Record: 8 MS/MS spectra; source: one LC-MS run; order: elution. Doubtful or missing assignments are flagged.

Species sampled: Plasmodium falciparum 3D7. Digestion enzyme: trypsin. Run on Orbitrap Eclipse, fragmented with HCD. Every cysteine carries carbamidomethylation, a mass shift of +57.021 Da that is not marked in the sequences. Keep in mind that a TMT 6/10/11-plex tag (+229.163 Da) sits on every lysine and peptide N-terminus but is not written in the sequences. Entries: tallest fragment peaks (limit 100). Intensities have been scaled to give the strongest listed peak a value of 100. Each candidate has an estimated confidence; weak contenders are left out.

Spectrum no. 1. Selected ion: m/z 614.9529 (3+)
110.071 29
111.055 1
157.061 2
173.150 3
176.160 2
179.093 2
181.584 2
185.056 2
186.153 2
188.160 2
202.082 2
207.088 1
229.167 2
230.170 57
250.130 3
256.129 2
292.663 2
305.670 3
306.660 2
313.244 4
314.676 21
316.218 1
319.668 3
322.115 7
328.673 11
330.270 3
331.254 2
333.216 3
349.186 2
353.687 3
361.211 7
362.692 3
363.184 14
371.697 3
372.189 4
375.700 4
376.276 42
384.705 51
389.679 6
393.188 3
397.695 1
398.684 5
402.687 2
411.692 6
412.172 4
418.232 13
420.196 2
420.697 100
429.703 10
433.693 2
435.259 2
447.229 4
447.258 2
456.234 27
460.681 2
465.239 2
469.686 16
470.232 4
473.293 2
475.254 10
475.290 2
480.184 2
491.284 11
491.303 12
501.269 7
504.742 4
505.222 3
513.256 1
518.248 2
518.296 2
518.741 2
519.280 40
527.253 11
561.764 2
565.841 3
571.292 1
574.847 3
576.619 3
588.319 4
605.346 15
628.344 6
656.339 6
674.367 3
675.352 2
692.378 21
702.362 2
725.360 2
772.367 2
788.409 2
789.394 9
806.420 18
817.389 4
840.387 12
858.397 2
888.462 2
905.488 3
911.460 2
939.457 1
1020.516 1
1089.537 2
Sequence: MGTHS[+79.9663]DVNSNDK [firm]
Explained peaks:
b6-H3PO4++: 420.697
tag ion: 230.170
y1: 376.276
b3: 519.280
imm(H): 110.071
y4: 692.378
y5: 806.420
b6++: 469.686
y3: 605.346
b5-H3PO4++: 363.184
b2: 418.232
y2: 491.303
b6-H3PO4: 840.387
b4++: 328.673
b8-H3PO4++: 527.253
a3: 491.284
y5-NH3: 789.394
b3-H2O: 501.269
b1: 361.211
a4: 628.344
b4: 656.339
b7-H3PO4++: 470.232
b5++: 412.172
y3-NH3: 588.319
y6: 905.488
a1: 333.216
b4-H2O++: 319.668
y4-H2O: 674.367
int(NS): 202.082
y5-H2O: 788.409
y6-NH3: 888.462
y4-NH3: 675.352
y2-H2O: 473.293
b6-H2O++: 460.681
y8-H3PO4: 1089.537
b5-H3PO4: 725.360
b7-H3PO4: 939.457
y7: 1020.516

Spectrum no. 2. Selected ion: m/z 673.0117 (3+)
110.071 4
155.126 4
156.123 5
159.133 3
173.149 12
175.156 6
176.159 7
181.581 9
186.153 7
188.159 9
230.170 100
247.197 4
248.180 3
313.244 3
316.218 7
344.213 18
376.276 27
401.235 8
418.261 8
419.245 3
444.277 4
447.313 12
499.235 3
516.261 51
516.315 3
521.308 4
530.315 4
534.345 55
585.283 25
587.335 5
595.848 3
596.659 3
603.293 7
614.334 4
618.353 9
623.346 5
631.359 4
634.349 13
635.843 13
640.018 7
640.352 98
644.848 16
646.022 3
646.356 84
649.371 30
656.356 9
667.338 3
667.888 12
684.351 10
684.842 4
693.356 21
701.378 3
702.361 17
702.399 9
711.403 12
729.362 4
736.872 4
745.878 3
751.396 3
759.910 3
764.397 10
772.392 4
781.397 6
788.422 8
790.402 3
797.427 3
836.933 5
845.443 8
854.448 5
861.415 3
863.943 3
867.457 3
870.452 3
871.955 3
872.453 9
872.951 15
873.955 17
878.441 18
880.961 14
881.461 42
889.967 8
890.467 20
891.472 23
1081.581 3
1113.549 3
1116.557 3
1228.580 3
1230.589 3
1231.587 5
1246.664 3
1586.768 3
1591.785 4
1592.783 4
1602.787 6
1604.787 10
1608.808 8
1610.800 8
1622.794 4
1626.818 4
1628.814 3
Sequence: NGDS[+79.9663]VKNDDSAK [firm]
Explained peaks:
tag ion: 230.170
p-H3PO4+++: 640.352
y3: 534.345
b3: 516.261
y4: 649.371
y1: 376.276
b4-H3PO4: 585.283
b9-H3PO4++: 693.356
b1: 344.213
y6: 878.441
int(KNDD): 702.361
b8-H3PO4++: 635.843
y2: 447.313
y8++: 667.888
b5-H3PO4: 684.351
y5: 764.397
y7++: 618.353
y9-H3PO4++: 702.399
y11-H3PO4++: 788.422
b2: 401.235
a1: 316.218
int(KND): 587.335
b10-H3PO4++: 736.872
b6-H3PO4++: 521.308
b11-H3PO4++: 772.392
y4-H2O: 631.359
y6-NH3: 861.415
p-NH3+++: 667.338
y10-H3PO4++: 759.910
b3-NH3: 499.235

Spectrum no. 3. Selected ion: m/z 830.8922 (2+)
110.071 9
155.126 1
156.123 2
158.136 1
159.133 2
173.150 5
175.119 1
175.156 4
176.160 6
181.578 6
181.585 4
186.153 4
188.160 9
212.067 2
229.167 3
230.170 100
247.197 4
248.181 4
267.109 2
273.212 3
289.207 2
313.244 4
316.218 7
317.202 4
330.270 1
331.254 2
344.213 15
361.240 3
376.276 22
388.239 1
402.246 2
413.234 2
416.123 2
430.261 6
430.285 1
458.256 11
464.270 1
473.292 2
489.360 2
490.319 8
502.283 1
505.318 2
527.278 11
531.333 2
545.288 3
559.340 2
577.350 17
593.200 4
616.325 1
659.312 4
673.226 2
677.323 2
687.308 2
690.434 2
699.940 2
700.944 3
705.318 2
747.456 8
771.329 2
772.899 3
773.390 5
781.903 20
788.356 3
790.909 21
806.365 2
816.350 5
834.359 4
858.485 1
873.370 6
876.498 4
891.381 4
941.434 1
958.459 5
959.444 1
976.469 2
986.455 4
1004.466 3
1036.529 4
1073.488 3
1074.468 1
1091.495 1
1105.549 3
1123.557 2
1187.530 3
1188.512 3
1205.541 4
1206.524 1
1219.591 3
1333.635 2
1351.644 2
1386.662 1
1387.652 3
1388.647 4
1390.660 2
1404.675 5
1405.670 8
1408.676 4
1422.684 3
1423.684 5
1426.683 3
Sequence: NNS[+79.9663]CEGISNK [firm]
Explained peaks:
tag ion: 230.170
y1: 376.276
p-H3PO4++: 781.903
y3: 577.350
b1: 344.213
b2: 458.256
b3-H3PO4: 527.278
y2: 490.319
y5: 747.456
a1: 316.218
b6-H3PO4: 873.370
a2: 430.261
b5-H3PO4: 816.350
b7-H3PO4: 986.455
y6: 876.498
y7: 1036.529
y8-H3PO4: 1105.549
y9-H3PO4: 1219.591
b9-H3PO4: 1187.530
b8-H3PO4: 1073.488
b4-H3PO4: 687.308
y4: 690.434
y3-H2O: 559.340
y2-NH3: 473.292
y6-H2O: 858.485

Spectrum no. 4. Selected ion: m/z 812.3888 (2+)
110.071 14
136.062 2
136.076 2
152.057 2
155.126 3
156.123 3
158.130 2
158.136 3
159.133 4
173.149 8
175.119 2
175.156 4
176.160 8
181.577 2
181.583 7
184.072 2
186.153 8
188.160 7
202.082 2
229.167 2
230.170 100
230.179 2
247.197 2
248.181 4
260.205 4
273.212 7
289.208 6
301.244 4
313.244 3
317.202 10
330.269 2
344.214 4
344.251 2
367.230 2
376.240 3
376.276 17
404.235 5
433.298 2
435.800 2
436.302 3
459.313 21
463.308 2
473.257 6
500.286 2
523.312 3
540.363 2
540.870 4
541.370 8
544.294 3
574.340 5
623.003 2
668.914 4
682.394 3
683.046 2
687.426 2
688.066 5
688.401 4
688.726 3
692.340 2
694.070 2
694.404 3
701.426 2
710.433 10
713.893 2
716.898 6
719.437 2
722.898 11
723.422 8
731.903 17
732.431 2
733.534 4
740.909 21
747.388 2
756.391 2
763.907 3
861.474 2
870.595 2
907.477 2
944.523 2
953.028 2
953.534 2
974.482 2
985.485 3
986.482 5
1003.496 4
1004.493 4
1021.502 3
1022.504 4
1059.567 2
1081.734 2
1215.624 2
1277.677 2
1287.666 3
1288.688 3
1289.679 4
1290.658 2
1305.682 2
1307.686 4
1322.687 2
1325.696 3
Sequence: SSSSNT[+79.9663]IDM[+15.9949]K [fair] or SSS[+79.9663]SNTIDM[+15.9949]K [speculative] or SSSS[+79.9663]NTIDM[+15.9949]K [speculative]
Localization is not certain.
Explained peaks, taking the likeliest candidate:
tag ion: 230.170
y2-CH4SO: 459.313
y1: 376.276
b1: 317.202
b3-H2O: 473.257
a1: 289.208
y3-CH4SO: 574.340
b2: 404.235
b8-H3PO4 iso1: 1004.493
b8-H3PO4: 1003.496
a2: 376.240
y2: 523.312
b5: 692.340
y4-CH4SO: 687.426

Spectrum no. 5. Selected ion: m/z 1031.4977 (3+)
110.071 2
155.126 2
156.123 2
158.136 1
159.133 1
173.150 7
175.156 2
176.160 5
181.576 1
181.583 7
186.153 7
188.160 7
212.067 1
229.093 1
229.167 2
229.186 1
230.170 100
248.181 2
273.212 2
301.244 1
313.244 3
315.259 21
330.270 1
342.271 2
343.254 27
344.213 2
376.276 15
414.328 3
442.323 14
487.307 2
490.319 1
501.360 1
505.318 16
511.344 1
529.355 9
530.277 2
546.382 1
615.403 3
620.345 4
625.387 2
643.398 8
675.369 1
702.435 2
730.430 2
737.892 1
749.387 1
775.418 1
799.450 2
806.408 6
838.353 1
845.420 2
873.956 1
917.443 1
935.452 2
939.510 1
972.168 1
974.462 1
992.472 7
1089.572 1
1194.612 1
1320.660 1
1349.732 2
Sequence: IVSNSS[+79.9663]GTNNM[+15.9949]NAQKGEGEDEK [fair] or IVSNSSGT[+79.9663]NNM[+15.9949]NAQKGEGEDEK [speculative]
Localization is not certain.
Explained peaks, taking the likeliest candidate:
tag ion: 230.170
b1: 343.254
a1: 315.259
y2: 505.318
y1: 376.276
b2: 442.323
b3: 529.355
b4: 643.398
y7: 992.472
y5: 806.408
y3: 620.345
a2: 414.328
a4: 615.403
b4-H2O: 625.387
b5: 730.430
y2-H2O: 487.307
b6-H3PO4: 799.450
a5: 702.435
y6: 935.452
y8: 1349.732
a3: 501.360
b3-H2O: 511.344
int(NN): 229.093
y7-H2O: 974.462
y8++: 675.369
y4: 749.387
y6-H2O: 917.443

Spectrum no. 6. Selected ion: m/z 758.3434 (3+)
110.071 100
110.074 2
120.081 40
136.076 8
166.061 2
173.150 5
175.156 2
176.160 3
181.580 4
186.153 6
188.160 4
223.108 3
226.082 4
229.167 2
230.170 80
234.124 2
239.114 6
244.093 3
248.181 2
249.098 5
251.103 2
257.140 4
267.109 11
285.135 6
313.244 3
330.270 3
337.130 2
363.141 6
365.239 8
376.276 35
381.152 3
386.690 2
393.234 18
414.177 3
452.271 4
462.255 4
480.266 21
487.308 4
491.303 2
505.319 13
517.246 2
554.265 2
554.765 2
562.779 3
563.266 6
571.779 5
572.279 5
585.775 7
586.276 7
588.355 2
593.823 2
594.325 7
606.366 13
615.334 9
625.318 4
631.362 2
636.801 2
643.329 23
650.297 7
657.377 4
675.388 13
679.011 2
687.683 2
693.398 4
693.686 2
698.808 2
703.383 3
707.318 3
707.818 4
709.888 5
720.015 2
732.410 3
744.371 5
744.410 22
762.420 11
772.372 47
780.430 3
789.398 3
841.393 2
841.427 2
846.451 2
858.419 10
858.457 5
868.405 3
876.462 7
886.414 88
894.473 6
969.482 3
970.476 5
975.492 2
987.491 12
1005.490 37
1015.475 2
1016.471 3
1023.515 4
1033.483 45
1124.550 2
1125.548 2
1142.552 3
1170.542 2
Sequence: YSYENFHENS[+79.9663]STEK [fair] or YSYENFHENSS[+79.9663]TEK [speculative]
Localization is not certain.
Explained peaks, taking the likeliest candidate:
imm(H): 110.071
b5: 886.414
tag ion: 230.170
b4: 772.372
b6: 1033.483
imm(F): 120.081
a6: 1005.490
y1: 376.276
b3: 643.329
b2: 480.266
b1: 393.234
y2: 505.319
y3: 606.366
y4-H2O: 675.388
int(HE): 267.109
y5-H3PO4: 762.420
a5: 858.419
a3: 615.334
a1: 365.239
imm(Y): 136.076
b7++ iso1: 586.276
b7++: 585.775
b8++: 650.297
y6-H3PO4: 876.462
int(HE-CO): 239.114
int(FH): 285.135
int(HEN-H2O): 363.141
int(HE-H2O): 249.098
int(FH-CO): 257.140
b3-H2O: 625.318
int(EN-H2O): 226.082
y4: 693.398
b2-H2O: 462.255
y2-H2O: 487.308
a2: 452.271
b9++ iso1: 707.818
int(SY-CO): 223.108
int(EN): 244.093
b5-H2O: 868.405
int(FHE): 414.177
a7: 1142.552
b9++: 707.318
int(HEN): 381.152
int(SY): 251.103
b6-H2O: 1015.475
b7: 1170.542
b9-NH3++: 698.808
y3-H2O: 588.355

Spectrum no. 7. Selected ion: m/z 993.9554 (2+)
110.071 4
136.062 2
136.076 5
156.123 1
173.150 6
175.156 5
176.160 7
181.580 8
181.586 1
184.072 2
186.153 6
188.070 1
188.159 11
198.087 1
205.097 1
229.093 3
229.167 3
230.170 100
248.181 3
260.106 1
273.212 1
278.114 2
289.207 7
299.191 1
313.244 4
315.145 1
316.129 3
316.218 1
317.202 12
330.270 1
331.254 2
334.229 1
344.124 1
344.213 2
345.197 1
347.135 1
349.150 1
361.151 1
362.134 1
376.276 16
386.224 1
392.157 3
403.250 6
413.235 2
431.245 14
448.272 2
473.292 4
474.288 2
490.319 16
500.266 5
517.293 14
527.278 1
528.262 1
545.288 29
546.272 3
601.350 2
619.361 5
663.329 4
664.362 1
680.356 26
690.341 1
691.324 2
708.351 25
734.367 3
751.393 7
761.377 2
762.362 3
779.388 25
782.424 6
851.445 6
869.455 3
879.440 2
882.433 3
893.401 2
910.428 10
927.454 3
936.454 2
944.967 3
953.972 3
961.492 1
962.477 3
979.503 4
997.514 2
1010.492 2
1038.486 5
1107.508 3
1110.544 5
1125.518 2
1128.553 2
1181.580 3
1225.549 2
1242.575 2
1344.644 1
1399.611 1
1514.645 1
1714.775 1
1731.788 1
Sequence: SNNYAMQS[+79.9663]YENK [firm]
Explained peaks:
tag ion: 230.170
b3: 545.288
a4: 680.356
b5: 779.388
b4: 708.351
y1: 376.276
y2: 490.319
b2: 431.245
a3: 517.293
b1: 317.202
b6: 910.428
a5: 751.393
a1: 289.207
y4: 782.424
a2: 403.250
y5-H3PO4: 851.445
y3: 619.361
b7: 1038.486
y7-H3PO4: 1110.544
imm(Y): 136.076
y2-NH3: 473.292
y6-H3PO4: 979.503
b5-NH3: 762.362
int(NN): 229.093
y8-H3PO4: 1181.580
b8-H3PO4: 1107.508
a6: 882.433
int(NNY): 392.157
p-H3PO4++: 944.967
y3-H2O: 601.350
int(NY): 278.114
b4-NH3: 691.324
a7: 1010.492
b5-H2O: 761.377
b6-NH3: 893.401
b2-H2O: 413.235
y9-H3PO4: 1344.644
b4-H2O: 690.341
b3-H2O: 527.278
int(NYA): 349.150
b3-NH3: 528.262
b10-H3PO4: 1399.611
int(MQ): 260.106

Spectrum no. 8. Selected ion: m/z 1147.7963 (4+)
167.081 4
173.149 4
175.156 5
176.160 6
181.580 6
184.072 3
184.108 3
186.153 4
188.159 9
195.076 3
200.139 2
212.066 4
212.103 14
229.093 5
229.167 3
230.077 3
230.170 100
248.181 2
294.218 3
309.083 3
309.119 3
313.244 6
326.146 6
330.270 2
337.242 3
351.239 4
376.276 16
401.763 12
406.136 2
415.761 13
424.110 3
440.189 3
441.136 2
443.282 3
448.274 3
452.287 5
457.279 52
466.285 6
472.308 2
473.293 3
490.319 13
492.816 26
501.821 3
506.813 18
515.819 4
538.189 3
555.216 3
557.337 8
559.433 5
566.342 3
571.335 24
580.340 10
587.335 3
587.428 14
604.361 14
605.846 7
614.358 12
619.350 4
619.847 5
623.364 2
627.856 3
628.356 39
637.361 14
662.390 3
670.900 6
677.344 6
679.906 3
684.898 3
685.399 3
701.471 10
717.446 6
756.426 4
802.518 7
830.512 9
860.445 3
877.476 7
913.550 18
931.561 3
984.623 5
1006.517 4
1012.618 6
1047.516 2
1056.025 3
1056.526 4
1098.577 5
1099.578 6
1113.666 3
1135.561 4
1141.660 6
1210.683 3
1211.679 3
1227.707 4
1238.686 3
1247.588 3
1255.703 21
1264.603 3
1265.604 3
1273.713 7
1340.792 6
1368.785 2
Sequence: KNET[+79.9663]VENIPNNNDNNNDSSSNNKEEECLNNK [good]
Explained peaks:
tag ion: 230.170
b4-H3PO4++: 457.279
b7-H3PO4++: 628.356
b6-H3PO4++: 571.335
b7-H3PO4: 1255.703
b5-H3PO4++: 506.813
b4-H3PO4: 913.550
y1: 376.276
y3: 604.361
int(PN): 212.103
b1: 587.428
y2: 490.319
b3++: 415.761
b2: 701.471
b3: 830.512
y5: 877.476
a3: 802.518
y4: 717.446
b6-H3PO4: 1141.660
int(PNN): 326.146
b5-H3PO4: 1012.618
b7++: 677.344
int(NN): 229.093
a1: 559.433
y6: 1006.517
y7: 1135.561
b2++: 351.239
y14++ iso1: 1056.526
int(PNNND): 555.216
b8-H3PO4++ iso1: 685.399
y3-NH3: 587.335
y8 iso1: 1265.604
b1++: 294.218
y2-NH3: 473.293
y8: 1264.603
int(PNNN): 440.189
b8-H3PO4++: 684.898
y8-NH3: 1247.588
y5-NH3: 860.445
y14++: 1056.025
int(PN-CO): 184.108
int(ND): 230.077
y14-NH3++: 1047.516
y2-H2O: 472.308
b8-H3PO4: 1368.785